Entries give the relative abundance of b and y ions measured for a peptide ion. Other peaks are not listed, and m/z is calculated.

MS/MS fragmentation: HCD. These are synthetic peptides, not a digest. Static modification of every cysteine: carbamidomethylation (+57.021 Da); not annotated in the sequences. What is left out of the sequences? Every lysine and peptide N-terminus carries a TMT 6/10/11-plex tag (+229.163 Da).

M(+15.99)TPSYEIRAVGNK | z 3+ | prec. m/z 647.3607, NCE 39
376.276 [30] = y1;
377.206 [7] = b1;
437.277 [5] = y6++;
478.253 [7] = b2;
490.319 [16] = y2;
493.819 [100] = y7++;
547.340 [59] = y3;
558.340 [3] = y8++;
639.872 [4] = y9++;
646.409 [24] = y4;
662.338 [8] = b4;
683.388 [5] = y10++;
697.371 [3] = b10++;
717.446 [32] = y5;
731.914 [71] = y11++;
782.438 [15] = y12++;
825.401 [5] = b5;
954.444 [8] = b6;
1563.869 [5] = y12;
1564.799 [4] = b12

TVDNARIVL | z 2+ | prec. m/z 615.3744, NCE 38
132.102 [3] = y1;
231.170 [16] = y2;
331.218 [27] = b1;
430.286 [22] = b2;
443.751 [100] = b6++;
500.293 [22] = b7++;
545.313 [76] = b3;
549.827 [33] = b8++;
571.393 [6] = y5;
659.356 [28] = b4;
685.436 [60] = y6;
730.393 [17] = b5;
800.462 [9] = y7;
899.531 [13] = y8

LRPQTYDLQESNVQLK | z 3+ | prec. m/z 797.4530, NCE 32
309.213 [2] = y3++;
343.254 [2] = b1;
376.276 [55] = y1;
413.261 [2] = b5++;
459.285 [1] = y6++;
489.360 [55] = y2;
494.793 [3] = b6++;
499.355 [8] = b2;
552.306 [100] = b7++;
608.848 [20] = b8++;
617.418 [65] = y3;
672.877 [52] = b9++;
716.487 [26] = y4;
737.399 [59] = b10++;
780.915 [36] = b11++;
825.514 [2] = b5;
830.530 [17] = y5;
837.936 [63] = b12++;
887.470 [30] = b13++;
917.562 [26] = y6;
951.500 [15] = b14++;
988.578 [3] = b6;
1008.042 [4] = b15++;
1046.604 [16] = y7;
1103.605 [21] = b7;
1174.663 [5] = y8;
1216.689 [11] = b8;
1287.747 [8] = y9;
1344.747 [7] = b9;
1402.774 [1] = y10;
1473.790 [5] = b10;
1560.822 [2] = b11;
1674.865 [3] = b12;
1773.933 [1] = b13